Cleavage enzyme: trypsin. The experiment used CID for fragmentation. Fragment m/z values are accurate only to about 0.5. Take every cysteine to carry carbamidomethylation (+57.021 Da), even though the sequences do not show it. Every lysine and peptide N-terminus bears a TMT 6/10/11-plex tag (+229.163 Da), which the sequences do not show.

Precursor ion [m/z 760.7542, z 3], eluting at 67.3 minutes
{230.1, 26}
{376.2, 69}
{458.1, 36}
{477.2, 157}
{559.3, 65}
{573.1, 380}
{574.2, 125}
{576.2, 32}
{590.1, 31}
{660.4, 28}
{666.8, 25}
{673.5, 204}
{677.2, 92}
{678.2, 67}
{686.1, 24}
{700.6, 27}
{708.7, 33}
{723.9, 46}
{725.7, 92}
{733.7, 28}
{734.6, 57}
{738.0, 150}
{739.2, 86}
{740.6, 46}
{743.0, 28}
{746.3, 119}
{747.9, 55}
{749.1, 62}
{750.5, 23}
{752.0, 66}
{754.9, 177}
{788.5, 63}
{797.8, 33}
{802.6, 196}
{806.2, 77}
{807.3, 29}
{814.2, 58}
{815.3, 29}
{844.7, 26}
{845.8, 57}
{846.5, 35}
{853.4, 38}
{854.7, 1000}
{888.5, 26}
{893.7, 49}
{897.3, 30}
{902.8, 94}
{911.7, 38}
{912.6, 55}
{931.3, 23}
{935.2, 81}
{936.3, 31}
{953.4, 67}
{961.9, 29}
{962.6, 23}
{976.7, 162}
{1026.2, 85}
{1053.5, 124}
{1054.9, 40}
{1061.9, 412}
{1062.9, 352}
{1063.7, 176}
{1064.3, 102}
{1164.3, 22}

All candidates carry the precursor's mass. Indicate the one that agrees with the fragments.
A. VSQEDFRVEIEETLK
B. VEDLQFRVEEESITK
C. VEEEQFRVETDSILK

It's B: VEDLQFRVEEESITK. How many b and y ions match? 10 for A, 25 for B and 8 for C.

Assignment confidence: 99%
Explained peaks: 376.2 -> y1; 477.2 -> y2; 677.2 -> y4; 806.2 -> y5; 935.2 -> y6; 1064.3 -> y7; 660.4 -> y9++; 733.7 -> y10++; 797.8 -> y11++; 854.7 -> y12++; 976.7 -> y14++; 458.1 -> b2; 573.1 -> b3; 686.1 -> b4; 814.2 -> b5; 559.3 -> b7++; 673.5 -> b9++; 738.0 -> b10++; 802.6 -> b11++; 902.8 -> y13-H2O++ or b13++; 754.9 -> precursor-H2O+++; 574.2 -> b3 isotope; 807.3 -> y5 isotope; 815.3 -> b5 isotope; 936.3 -> y6 isotope